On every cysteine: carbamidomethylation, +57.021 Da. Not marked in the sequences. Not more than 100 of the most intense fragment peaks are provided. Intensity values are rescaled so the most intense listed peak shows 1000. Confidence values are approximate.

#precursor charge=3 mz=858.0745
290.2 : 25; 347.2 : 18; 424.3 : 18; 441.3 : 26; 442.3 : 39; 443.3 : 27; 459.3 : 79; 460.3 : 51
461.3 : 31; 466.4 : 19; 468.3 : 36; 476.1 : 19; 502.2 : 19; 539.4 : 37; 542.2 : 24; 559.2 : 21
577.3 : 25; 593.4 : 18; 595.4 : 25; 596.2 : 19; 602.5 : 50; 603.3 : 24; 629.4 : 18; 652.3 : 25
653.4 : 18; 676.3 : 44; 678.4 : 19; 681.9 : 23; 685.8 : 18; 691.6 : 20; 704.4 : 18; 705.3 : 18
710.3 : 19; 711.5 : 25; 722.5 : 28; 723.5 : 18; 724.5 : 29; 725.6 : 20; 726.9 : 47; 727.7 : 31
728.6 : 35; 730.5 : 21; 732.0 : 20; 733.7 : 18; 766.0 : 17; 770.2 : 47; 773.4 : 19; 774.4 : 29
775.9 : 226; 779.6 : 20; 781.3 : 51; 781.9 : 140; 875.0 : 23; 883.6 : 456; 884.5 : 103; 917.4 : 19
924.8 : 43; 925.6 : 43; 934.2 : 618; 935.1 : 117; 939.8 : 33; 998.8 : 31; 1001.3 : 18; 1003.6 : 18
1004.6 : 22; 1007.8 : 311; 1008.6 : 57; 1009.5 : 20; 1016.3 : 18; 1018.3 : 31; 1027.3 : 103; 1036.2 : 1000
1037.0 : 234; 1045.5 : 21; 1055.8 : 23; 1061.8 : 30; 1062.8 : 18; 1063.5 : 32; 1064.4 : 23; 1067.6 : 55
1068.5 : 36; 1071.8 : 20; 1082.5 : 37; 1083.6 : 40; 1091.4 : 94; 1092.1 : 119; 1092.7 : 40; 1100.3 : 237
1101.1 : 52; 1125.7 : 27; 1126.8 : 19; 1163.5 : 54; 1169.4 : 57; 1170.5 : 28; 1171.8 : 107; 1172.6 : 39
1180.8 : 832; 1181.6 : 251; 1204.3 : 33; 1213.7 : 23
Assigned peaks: 468.3 [y4]; 539.4 [y5]; 559.2 [b5]; 652.3 [y6]; 726.9 [y13++]; 883.6 [y17++]; 934.2 [y18++]; 1007.8 [y19++]; 1027.3 [y20-H2O++]; 1036.2 [y20++]; 1045.5 [b10-H2O]; 1063.5 [b10]; 1064.4 [b10 13C]; 1067.6 [y10]; 1068.5 [y10 13C]; 1091.4 [y21-H2O++]; 1100.3 [y21++]; 1171.8 [y22-H2O++ or y22-NH3++]; 1180.8 [y22++]; 1213.7 [b23++]
Best match: VICQ[Deamidated]GFTGAQGTFHSEQALAYGTK [leaning, 65%]; or VICQ[Deamidated]GFTGAQGTFHSEQAIAYGTK [doubtful, 30%]
Mass alone cannot separate the I and L versions.
Measured neutral mass: 2571.202 Da

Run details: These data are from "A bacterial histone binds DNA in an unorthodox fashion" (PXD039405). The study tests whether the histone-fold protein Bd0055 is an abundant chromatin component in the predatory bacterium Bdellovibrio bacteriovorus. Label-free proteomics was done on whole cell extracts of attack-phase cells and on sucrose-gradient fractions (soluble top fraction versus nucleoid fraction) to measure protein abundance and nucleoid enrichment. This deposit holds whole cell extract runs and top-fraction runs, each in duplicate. The sample: organism: Bdellovibrio bacteriovorus; material: cells; extract: sucrose gradient top fraction (soluble cytosolic proteins); method: LTQ Orbitrap Velos, CID, 120 min stepped gradient. The protein sample was treated with trypsin for digestion. The spectra were recorded with CID fragmentation. The fragment scans are low resolution (about ±0.5 m/z).